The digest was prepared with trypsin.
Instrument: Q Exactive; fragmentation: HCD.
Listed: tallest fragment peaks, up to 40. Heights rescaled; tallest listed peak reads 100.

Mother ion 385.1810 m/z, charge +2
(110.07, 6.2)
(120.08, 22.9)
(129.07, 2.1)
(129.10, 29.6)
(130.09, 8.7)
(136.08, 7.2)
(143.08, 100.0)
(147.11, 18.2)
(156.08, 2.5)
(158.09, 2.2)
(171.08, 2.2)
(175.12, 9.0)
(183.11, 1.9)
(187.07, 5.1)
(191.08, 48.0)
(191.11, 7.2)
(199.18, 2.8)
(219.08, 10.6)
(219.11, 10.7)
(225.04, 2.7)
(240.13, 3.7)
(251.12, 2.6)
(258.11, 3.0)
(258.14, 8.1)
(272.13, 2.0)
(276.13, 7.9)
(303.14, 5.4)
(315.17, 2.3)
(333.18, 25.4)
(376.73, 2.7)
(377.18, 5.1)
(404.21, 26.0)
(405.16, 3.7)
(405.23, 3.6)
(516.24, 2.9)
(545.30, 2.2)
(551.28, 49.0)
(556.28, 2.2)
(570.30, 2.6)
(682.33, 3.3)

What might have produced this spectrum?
{"SMFAGEK": "99%"}

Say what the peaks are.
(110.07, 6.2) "?"
(120.08, 22.9) "immonium F"
(129.07, 2.1) "internal AG"
(129.10, 29.6) "y1-H2O"
(130.09, 8.7) "y1-NH3"
(136.08, 7.2) "?"
(143.08, 100.0) "?"
(147.11, 18.2) "y1"
(156.08, 2.5) "?"
(158.09, 2.2) "?"
(171.08, 2.2) "?"
(175.12, 9.0) "?"
(183.11, 1.9) "?"
(187.07, 5.1) "internal GE"
(191.08, 48.0) "a2"
(191.11, 7.2) "?"
(199.18, 2.8) "?"
(219.08, 10.6) "b2"
(219.11, 10.7) "internal FA"
(225.04, 2.7) "?"
(240.13, 3.7) "?"
(251.12, 2.6) "?"
(258.11, 3.0) "internal AGE"
(258.14, 8.1) "y2-H2O"
(272.13, 2.0) "?"
(276.13, 7.9) "?"
(303.14, 5.4) "?"
(315.17, 2.3) "y3-H2O"
(333.18, 25.4) "y3"
(376.73, 2.7) "?"
(377.18, 5.1) "?"
(404.21, 26.0) "y4"
(405.16, 3.7) "?"
(405.23, 3.6) "?"
(516.24, 2.9) "?"
(545.30, 2.2) "?"
(551.28, 49.0) "y5"
(556.28, 2.2) "?"
(570.30, 2.6) "?"
(682.33, 3.3) "y6"

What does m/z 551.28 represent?
mz=551.28; ion=y5; description=the last 5 residues (FAGEK), charge 1+

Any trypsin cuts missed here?
No missed cleavages.

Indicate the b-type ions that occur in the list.
b2.

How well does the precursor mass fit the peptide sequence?
Theoretical m/z 385.1811; mass error -0.2 ppm.